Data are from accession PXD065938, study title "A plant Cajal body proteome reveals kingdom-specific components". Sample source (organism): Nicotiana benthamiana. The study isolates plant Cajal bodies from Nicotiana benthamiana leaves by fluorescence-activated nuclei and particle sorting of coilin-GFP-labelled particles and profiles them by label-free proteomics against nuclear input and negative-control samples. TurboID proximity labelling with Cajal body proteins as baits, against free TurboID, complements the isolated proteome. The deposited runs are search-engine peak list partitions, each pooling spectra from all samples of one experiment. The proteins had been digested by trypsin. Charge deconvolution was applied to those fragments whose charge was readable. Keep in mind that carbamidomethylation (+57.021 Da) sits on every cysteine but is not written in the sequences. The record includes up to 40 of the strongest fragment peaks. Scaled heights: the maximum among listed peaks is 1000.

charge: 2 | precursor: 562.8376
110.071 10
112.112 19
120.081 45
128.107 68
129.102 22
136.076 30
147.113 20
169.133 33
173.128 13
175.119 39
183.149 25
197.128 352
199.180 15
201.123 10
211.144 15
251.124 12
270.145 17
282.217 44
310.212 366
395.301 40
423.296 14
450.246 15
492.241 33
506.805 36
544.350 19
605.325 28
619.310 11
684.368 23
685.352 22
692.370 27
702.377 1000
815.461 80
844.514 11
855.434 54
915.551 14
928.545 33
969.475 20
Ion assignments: 175.119 y1, 492.241 y4, 605.325 y5, 702.377 y6, 815.461 y7, 928.545 y8, 197.128 b2, 310.212 b3, 423.296 b4, 684.368 y6-H2O, 685.352 y6-NH3, 112.112 a1, 169.133 a2, 282.217 a3, 395.301 a4, 183.149 internal IP-CO, 211.144 internal IP
Leading candidate: [+26.0157]-LGLIPLTSER (90%)
Monoisotopic mass: 1123.6601 Da; Matched intensity: 82%; Bond coverage: 6 of 9; Stretches of unproven order: L1-G2, T7-E9